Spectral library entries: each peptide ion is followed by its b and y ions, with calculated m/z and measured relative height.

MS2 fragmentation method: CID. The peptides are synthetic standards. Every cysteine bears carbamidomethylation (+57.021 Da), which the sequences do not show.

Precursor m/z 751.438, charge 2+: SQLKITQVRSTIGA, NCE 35
216.098   3 <b2>; 329.182   7 <b3>;
416.238   1 <y8^2+>; 448.240   1 <y5>;
449.771   1 <b8^2+>; 457.277   5 <b4>;
466.762   1 <y9^2+>; 523.304   2 <y10^2+>;
527.822   5 <b9^2+>; 570.361   15 <b5>;
571.338   6 <b10^2+>; 587.351   5 <y11^2+>;
604.341   13 <y6>; 621.862   6 <b11^2+>;
643.893   15 <y12^2+>; 671.409   49 <b6>;
678.404   18 <b12^2+>; 703.410   13 <y7>;
706.915   100 <b13^2+>; 707.922   9 <y13^2+>;
799.467   2 <b7>; 831.468   7 <y8>;
898.536   6 <b8>; 932.516   38 <y9>;
1045.600   30 <y10>; 1054.637   3 <b9>;
1141.669   1 <b10>; 1173.695   6 <y11>;
1286.779   3 <y12>

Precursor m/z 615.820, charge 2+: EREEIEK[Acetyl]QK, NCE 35
272.622   2 <b4^2+>; 275.171   7 <y2>;
286.151   6 <b2>; 329.164   3 <b5^2+>;
408.727   1 <y6^2+>; 415.194   7 <b3>;
445.277   34 <y3>; 473.248   3 <y7^2+>;
478.738   4 <b7^2+>; 542.767   13 <b8^2+>;
544.236   19 <b4>; 551.299   100 <y8^2+>;
574.320   33 <y4>; 657.320   21 <b5>;
687.404   14 <y5>; 786.363   46 <b6>;
816.446   5 <y6>; 945.489   13 <y7>;
956.468   44 <b7>; 1084.527   48 <b8>;
1101.590   6 <y8>

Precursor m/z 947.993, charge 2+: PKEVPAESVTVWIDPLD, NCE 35
344.182   31 <y3>; 355.198   1 <b3>;
454.266   9 <b4>; 459.209   22 <y4>;
572.293   3 <y5>; 622.356   2 <b6>;
662.351   1 <b12^2+>; 718.893   3 <b13^2+>;
751.398   11 <b7>; 758.372   54 <y6>;
776.406   22 <b14^2+>; 824.933   2 <b15^2+>;
838.430   5 <b8>; 857.440   5 <y7>;
881.475   4 <b16^2+>; 899.467   1 <y16^2+>;
937.499   10 <b9>; 958.488   2 <y8>;
1038.547   9 <b10>; 1057.556   2 <y9>;
1137.615   100 <b11>; 1144.589   4 <y10>;
1323.694   16 <b12>; 1436.778   31 <b13>;
1441.721   12 <y13>; 1551.805   54 <b14>

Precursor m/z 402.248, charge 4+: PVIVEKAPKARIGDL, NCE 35
132.102   4 <y1>; 197.128   10 <b2>;
247.129   1 <y2>; 287.171   1 <y5^2+>;
310.213   5 <b3>; 321.539   2 <b9^3+>;
322.690   2 <y6^2+>; 345.218   3 <b10^3+>;
356.889   4 <y10^3+>; 386.737   5 <y7^2+>;
409.281   3 <b4>; 432.926   2 <y12^3+>;
435.264   10 <y8^2+>; 453.954   7 <b13^3+>;
470.782   39 <y9^2+>; 481.805   4 <b9^2+>;
492.296   100 <b14^3+>; 503.643   18 <y14^3+>;
534.830   9 <y10^2+>; 538.324   6 <b5>;
573.336   2 <y5>; 599.351   7 <y11^2+>;
644.373   4 <y6>; 648.885   20 <y12^2+>;
705.427   1 <y13^2+>

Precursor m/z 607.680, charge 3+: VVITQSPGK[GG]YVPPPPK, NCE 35
199.144   4 <b2>; 268.166   2 <y5^2+>;
312.228   2 <b3>; 413.276   1 <b4>;
535.324   27 <y5>; 541.334   4 <b5>;
594.325   2 <b10^2+>; 597.338   2 <y10^2+>;
628.366   3 <b6>; 634.392   4 <y6>;
640.854   4 <y11^2+>; 643.859   7 <b11^2+>;
704.883   2 <y12^2+>; 755.407   11 <y13^2+>;
797.456   2 <y7>; 811.949   100 <y14^2+>;
861.483   3 <y15^2+>

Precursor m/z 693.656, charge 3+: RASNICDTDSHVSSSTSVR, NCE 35
361.219   2 <y3>; 411.719   1 <y8^2+>;
429.220   2 <b4>; 459.709   1 <b8^2+>;
462.267   3 <y4>; 480.249   10 <y9^2+>;
523.765   29 <y10^2+>; 542.305   6 <b5>;
549.299   7 <y5>; 560.738   2 <b10^2+>;
581.278   2 <y11^2+>; 629.267   48 <b11^2+>;
631.802   27 <y12^2+>; 636.331   15 <y6>;
678.802   38 <b12^2+>; 702.335   2 <b6>;
722.318   9 <b13^2+>; 723.363   100 <y7>;
765.834   1 <b14^2+>; 769.331   2 <y14^2+>;
817.362   26 <b7>; 822.432   47 <y8>;
825.873   2 <y15^2+>; 903.390   1 <b17^2+>;
918.410   3 <b8>; 926.411   2 <y17^2+>;
952.924   2 <b18^2+>; 959.490   4 <y9>;
961.929   2 <y18^2+>; 1033.437   31 <b9>;
1046.522   3 <y10>; 1120.469   17 <b10>;
1257.528   1 <b11>

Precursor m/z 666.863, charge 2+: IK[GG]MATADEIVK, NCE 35
246.181   3 <y2>; 356.229   17 <b2>;
359.265   4 <y3>; 388.213   1 <y7^2+>;
423.213   1 <b7^2+>; 423.732   1 <y8^2+>;
487.270   13 <b3>; 488.308   12 <y4>;
489.252   3 <y9^2+>; 544.276   2 <b9^2+>;
558.307   11 <b4>; 603.335   9 <y5>;
610.321   35 <y10^2+>; 659.354   4 <b5>;
674.372   5 <y6>; 730.392   4 <b6>;
775.420   16 <y7>; 845.419   7 <b7>;
846.457   38 <y8>; 974.461   6 <b8>;
977.497   100 <y9>; 1087.545   6 <b9>;
1186.614   6 <b10>

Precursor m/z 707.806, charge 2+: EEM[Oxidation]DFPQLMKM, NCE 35
259.092   1 <b2>; 278.153   27 <y2>;
374.198   2 <y6^2+>; 406.128   2 <b3>;
409.194   19 <y3>; 521.155   3 <b4>;
522.278   20 <y4>; 578.764   6 <y9^2+>;
633.281   4 <b10^2+>; 643.285   14 <y10^2+>;
650.336   40 <y5>; 668.223   19 <b5>;
747.389   100 <y6>; 893.335   5 <b7>;
894.458   12 <y7>; 1006.419   8 <b8>;
1009.485   7 <y8>; 1137.459   20 <b9>;
1156.520   4 <y9>